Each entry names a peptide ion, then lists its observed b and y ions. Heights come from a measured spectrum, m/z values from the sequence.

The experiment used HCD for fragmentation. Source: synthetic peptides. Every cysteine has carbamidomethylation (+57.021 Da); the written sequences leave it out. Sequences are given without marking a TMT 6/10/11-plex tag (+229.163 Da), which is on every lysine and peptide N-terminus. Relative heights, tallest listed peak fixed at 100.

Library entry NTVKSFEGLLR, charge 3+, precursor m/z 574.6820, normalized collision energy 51
175.119: I = 100.0 [y1]
288.203: I = 10.0 [y2]
344.213: I = 35.0 [b1]
401.287: I = 3.0 [y3]
445.261: I = 44.0 [b2]
451.297: I = 16.0 [b4 2+]
458.309: I = 40.0 [y4]
494.813: I = 18.0 [b5 2+]
544.329: I = 27.0 [b3]
568.347: I = 8.0 [b6 2+]
587.351: I = 6.0 [y5]
632.869: I = 14.0 [b7 2+]
639.393: I = 2.0 [y9 2+]
661.379: I = 7.0 [b8 2+]
734.420: I = 8.0 [y6]
821.452: I = 12.0 [y7]

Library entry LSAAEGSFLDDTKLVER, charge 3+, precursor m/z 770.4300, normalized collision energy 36
175.119: I = 66.0 [y1]
304.162: I = 9.0 [y2]
343.254: I = 42.0 [b1]
403.230: I = 7.0 [y3]
430.286: I = 22.0 [b2]
437.290: I = 6.0 [y5 2+]
487.813: I = 100.0 [y6 2+]
501.323: I = 22.0 [b3]
516.314: I = 8.0 [y4]
545.327: I = 89.0 [y7 2+]
572.361: I = 27.0 [b4]
602.840: I = 7.0 [y8 2+]
659.382: I = 7.0 [y9 2+]
701.403: I = 31.0 [b5]
732.917: I = 8.0 [y10 2+]
758.425: I = 19.0 [b6]
776.433: I = 5.0 [y11 2+]
804.943: I = 25.0 [y12 2+]
845.457: I = 32.0 [b7]
869.465: I = 11.0 [y13 2+]
873.572: I = 3.0 [y5]
897.488: I = 18.0 [b13 2+]
904.983: I = 14.0 [y14 2+]
940.502: I = 15.0 [y15 2+]
954.030: I = 13.0 [b14 2+]
984.018: I = 46.0 [y16 2+]
992.525: I = 19.0 [b8]
1003.564: I = 12.0 [b15 2+]
1068.085: I = 41.0 [b16 2+]
1089.646: I = 13.0 [y7]
1105.609: I = 7.0 [b9]
1204.673: I = 17.0 [y8]
1220.636: I = 29.0 [b10]
1317.758: I = 11.0 [y9]
1335.663: I = 27.0 [b11]
1436.711: I = 2.0 [b12]
1464.826: I = 4.0 [y10]
1551.858: I = 3.0 [y11]
1608.879: I = 8.0 [y12]
1737.922: I = 4.0 [y13]
1808.959: I = 3.0 [y14]

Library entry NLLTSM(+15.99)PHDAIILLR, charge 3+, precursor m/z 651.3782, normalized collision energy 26
175.119: I = 20.0 [y1]
288.203: I = 3.0 [y2]
344.213: I = 3.0 [b1]
401.287: I = 7.0 [y3]
457.297: I = 9.0 [b2]
475.793: I = 11.0 [y8 2+]
514.371: I = 12.0 [y4]
524.319: I = 100.0 [y9 2+]
570.381: I = 7.0 [b3]
597.837: I = 6.0 [y10 2+]
627.455: I = 15.0 [y5]
627.821: I = 36.0 [b9 2+]
641.353: I = 12.0 [y11 2+]
663.340: I = 25.0 [b10 2+]
671.429: I = 16.0 [b4]
691.877: I = 4.0 [y12 2+]
698.492: I = 28.0 [y6]
719.882: I = 24.0 [b11 2+]
748.419: I = 7.0 [y13 2+]
758.461: I = 16.0 [b5]
776.424: I = 20.0 [b12 2+]
804.961: I = 2.0 [y14 2+]
813.519: I = 53.0 [y7]
832.966: I = 18.0 [b13 2+]
889.508: I = 7.0 [b14 2+]
905.496: I = 44.0 [b6]
950.578: I = 14.0 [y8]
1047.631: I = 47.0 [y9]